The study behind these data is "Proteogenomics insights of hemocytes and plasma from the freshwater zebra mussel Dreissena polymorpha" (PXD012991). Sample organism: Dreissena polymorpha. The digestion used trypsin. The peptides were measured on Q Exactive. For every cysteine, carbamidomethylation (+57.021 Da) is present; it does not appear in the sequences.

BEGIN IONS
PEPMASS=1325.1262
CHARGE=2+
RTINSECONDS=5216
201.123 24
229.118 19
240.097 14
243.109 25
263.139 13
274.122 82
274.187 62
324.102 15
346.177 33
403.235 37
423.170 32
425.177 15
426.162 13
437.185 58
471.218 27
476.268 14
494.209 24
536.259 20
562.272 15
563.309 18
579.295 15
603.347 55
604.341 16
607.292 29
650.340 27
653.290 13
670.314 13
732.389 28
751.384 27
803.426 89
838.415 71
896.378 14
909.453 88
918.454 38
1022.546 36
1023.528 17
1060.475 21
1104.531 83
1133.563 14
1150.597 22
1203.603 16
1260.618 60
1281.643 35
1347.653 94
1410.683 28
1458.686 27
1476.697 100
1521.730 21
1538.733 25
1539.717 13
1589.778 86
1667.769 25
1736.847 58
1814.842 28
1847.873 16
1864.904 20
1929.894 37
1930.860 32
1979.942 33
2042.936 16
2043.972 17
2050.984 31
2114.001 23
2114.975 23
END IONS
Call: not identified
Observed mass: 2648.238 Da